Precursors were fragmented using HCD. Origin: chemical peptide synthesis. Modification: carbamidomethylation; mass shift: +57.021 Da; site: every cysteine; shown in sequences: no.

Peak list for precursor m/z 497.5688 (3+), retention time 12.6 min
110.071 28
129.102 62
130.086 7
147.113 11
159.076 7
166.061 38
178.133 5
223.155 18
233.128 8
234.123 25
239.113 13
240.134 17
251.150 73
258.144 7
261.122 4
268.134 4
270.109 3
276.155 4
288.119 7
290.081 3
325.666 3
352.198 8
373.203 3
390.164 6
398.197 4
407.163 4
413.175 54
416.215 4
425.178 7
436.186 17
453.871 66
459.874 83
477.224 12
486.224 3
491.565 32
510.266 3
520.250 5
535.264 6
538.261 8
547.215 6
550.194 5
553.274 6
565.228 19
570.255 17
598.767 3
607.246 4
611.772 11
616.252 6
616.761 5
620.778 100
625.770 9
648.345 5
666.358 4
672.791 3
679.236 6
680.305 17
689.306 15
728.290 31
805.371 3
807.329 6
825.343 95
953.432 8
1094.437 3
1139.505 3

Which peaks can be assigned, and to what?
147.11 -> y1, 276.16 -> y2, 436.19 -> y3, 565.23 -> y4, 728.29 -> y5, 825.34 -> y6, 413.18 -> y6^2, 953.43 -> y7, 477.22 -> y7^2, 1139.51 -> y9, 570.26 -> y9^2, 620.78 -> y10^2, 689.31 -> y11^2, 459.87 -> y11^3, 251.15 -> b2, 352.20 -> b3, 538.26 -> b5, 666.36 -> b6, 672.79 -> b11^2, 129.10 -> y1-18, 130.09 -> y1-17, 258.14 -> y2-18, 547.22 -> y4-18, 807.33 -> y6-18, 611.77 -> y10-18^2, 680.31 -> y11-18^2, 520.25 -> b5-18, 648.35 -> b6-18, 373.20 -> b7-18^2, 223.16 -> a2, 510.27 -> a5, 491.57 -> precursor-18^3, 159.08 -> int(TG), 233.13 -> int(PY-28), 239.11 -> int(HT), 261.12 -> int(PY), 270.11 -> int(TGE-18), 288.12 -> int(TGE), 290.08 -> int(EC), 390.16 -> int(PYE), 416.22 -> int(TGEK), 425.18 -> int(HTGE), 550.19 -> int(PYEC), 679.24 -> int(PYECE), 110.07 -> imm. H

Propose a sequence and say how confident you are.
IHTGEKPYECEK
Certainty: 99%
Other contenders: none